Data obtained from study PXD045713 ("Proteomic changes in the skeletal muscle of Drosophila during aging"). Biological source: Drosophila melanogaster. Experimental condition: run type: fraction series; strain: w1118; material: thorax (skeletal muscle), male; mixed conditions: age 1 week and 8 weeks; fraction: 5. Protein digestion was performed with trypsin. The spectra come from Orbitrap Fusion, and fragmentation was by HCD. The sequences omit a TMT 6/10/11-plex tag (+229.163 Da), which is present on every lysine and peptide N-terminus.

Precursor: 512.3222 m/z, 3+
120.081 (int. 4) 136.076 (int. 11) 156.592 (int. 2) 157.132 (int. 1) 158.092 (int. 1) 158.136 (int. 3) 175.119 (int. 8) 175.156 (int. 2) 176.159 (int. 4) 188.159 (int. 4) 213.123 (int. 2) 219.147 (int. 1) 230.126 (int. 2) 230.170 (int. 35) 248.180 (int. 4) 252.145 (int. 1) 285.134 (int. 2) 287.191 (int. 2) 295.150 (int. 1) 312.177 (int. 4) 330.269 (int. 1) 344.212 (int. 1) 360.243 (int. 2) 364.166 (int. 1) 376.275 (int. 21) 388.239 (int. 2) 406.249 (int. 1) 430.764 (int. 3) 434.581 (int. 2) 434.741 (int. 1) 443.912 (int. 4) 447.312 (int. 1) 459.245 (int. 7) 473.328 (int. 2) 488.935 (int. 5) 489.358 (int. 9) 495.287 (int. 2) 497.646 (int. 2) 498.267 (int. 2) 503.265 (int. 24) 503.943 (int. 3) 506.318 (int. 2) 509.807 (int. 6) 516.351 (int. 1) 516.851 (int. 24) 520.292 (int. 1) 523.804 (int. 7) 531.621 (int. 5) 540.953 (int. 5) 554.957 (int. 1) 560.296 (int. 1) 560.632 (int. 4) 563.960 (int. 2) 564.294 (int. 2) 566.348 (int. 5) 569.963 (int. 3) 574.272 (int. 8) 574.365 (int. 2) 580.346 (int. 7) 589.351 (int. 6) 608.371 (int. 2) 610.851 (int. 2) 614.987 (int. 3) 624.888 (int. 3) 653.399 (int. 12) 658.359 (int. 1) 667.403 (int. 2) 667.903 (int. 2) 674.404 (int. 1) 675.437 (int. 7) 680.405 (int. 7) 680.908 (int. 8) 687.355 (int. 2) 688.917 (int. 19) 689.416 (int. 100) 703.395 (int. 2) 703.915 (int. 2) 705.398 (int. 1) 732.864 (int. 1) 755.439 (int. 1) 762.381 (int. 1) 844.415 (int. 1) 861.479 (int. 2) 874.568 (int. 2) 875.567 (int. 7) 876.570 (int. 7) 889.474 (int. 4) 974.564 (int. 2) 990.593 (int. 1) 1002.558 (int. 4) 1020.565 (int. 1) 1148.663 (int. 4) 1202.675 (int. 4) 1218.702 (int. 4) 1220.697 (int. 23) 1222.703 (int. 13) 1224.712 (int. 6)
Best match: GTDKWIK (99%)
Precursor mass error: -2.6 ppm
Explained intensity: 27%
Cleavages seen: 6 of 6
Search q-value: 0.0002
Organism: Drosophila melanogaster
Residues whose order the peaks leave open: none
Ion assignments: cleaved tag = 230.170, y4^2 = 516.851, b3 = 503.265, y1 = 376.275, y2 = 489.358, y3 = 675.437, b6^2 = 580.346, b5^2 = 523.804, b4^2 = 430.764, y6^2 = 624.888, b1 = 287.191, b2 = 388.239, y5^2 = 574.365, parent-H2O^3 = 506.318, a2 = 360.243